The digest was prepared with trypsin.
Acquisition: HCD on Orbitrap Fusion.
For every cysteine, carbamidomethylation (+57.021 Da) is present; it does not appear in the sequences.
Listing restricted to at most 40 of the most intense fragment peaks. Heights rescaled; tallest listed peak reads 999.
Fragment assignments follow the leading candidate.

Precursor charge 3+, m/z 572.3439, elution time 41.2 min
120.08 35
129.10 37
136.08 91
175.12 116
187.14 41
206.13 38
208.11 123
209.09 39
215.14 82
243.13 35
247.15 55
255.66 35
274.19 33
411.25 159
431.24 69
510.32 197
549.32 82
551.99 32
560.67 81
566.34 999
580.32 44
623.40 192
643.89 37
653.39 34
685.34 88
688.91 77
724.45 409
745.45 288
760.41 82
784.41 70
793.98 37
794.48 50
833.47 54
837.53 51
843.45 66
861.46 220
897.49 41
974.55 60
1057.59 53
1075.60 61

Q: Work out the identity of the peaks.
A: [(175.12, "y1+"), (274.19, "y2+"), (411.25, "y3+"), (206.13, "y3++"), (510.32, "y4+"), (255.66, "y4++"), (623.40, "y5+"), (724.45, "y6+"), (837.53, "y7+"), (653.39, "y11++"), (688.91, "y12++"), (745.45, "y13++"), (793.98, "y14++"), (566.34, "b5+"), (247.15, "y4-NH3++"), (208.11, "b2-H2O+"), (209.09, "b2-NH3+"), (549.32, "b5-NH3+"), (760.41, "b7-NH3+"), (861.46, "b8-NH3+"), (431.24, "b8-NH3++"), (974.55, "b9-NH3+"), (1075.60, "b10-NH3+"), (643.89, "b12-H2O++"), (187.14, "int TL-CO"), (215.14, "int TL"), (794.48, "y14++ M+1")]

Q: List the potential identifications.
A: QPLARPNTLTLVHVR (prob. 99%)

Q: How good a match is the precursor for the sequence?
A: Theoretical m/z 572.3407; mass error +5.6 ppm.